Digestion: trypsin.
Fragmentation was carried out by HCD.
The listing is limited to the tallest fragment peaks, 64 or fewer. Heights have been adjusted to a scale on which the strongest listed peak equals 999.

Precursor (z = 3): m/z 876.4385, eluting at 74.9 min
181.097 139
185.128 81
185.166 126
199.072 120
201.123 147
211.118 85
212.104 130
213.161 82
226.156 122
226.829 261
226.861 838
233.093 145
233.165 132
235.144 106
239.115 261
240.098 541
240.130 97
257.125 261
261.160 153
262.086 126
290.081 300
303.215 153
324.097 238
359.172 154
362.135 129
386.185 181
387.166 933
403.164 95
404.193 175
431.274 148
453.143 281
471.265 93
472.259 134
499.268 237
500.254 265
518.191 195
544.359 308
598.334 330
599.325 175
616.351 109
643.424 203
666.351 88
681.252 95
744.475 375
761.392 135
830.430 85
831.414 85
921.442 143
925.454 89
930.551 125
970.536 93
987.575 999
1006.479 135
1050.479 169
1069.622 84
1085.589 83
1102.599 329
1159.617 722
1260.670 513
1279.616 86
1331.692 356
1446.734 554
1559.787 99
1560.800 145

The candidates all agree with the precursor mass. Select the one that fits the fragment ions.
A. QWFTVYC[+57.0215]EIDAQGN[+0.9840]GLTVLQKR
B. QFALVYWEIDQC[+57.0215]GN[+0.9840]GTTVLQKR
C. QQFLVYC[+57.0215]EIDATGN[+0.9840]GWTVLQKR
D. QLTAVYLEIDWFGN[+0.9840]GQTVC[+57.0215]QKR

C. Match counts for b and y ions: 5 for A, 5 for B, 18 for C and 2 for D.

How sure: 99%
Peak annotations: 185.166 is internal-LV-28, 201.123 is internal-TV, 213.161 is internal-LV, 233.165 is internal-FL-28, 239.115 is b2-18, 240.098 is b2-17, 257.125 is b2, 261.160 is internal-FL, 262.086 is internal-C[+57.0215]E-28, 290.081 is internal-C[+57.0215]E, 303.215 is y2, 386.185 is b3-18, 387.166 is b3-17, 403.164 is internal-C[+57.0215]EI, 404.193 is b3, 431.274 is y3, 453.143 is internal-YC[+57.0215]E, 499.268 is b4-18, 500.254 is b4-17, 518.191 is internal-C[+57.0215]EID, 544.359 is y4, 598.334 is b5-18, 599.325 is b5-17, 616.351 is b5, 643.424 is y5, 666.351 is y12^2, 744.475 is y6, 761.392 is b6-18, 921.442 is b7-18, 930.551 is y7, 970.536 is y8-17, 987.575 is y8, 1006.479 is y17^2, 1050.479 is b8-18, 1085.589 is y9-17, 1102.599 is y9, 1159.617 is y10, 1260.670 is y11, 1331.692 is y12, 1446.734 is y13, 1559.787 is y14, 1560.800 is y14 M+1